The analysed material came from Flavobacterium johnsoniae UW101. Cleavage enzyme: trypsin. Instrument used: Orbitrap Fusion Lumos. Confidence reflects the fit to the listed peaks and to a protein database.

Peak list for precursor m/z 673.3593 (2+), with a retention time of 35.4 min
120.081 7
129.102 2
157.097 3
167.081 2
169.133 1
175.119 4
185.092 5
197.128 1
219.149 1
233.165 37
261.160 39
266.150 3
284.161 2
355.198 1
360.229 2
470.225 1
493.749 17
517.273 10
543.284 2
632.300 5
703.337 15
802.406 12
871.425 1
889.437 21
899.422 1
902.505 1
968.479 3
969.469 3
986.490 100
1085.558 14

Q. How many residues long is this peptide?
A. 12 residues in total.

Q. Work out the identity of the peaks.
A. y1 +R (175.119) | y4 +NVE (517.273) | y5 +D (632.300) | y6 +A (703.337) | y7 +V (802.406) | y8 +S (889.437) | y9 +P (986.490) | y9²⁺ (493.749) | y10 +V (1085.558) | y10²⁺ (543.284) | b2 +FI (261.160) | b3 +V (360.229) | y8-H2O (871.425) | y9-H2O (968.479) | y9-NH3 (969.469) | a2 (233.165) | int. PS-CO (157.097) | int. PS-H2O (167.081) | int. VP-CO (169.133) | int. PS (185.092) | int. VP (197.128) | int. VPS-H2O (266.150) | int. VPS (284.161) | int. PSVA (355.198) | int. PSVAD (470.225) | imm F (120.081)

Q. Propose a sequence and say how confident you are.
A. {"FIVPSVADNVER": "99%"}

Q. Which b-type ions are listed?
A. b2 and b3.

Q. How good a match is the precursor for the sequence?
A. Calculation gives m/z 673.3592, hence an error of +0.2 ppm.

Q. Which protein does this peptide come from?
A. DUF493 family protein (Fjoh_0133, A5FNQ0), residues 34 to 45.

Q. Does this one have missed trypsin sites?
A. No.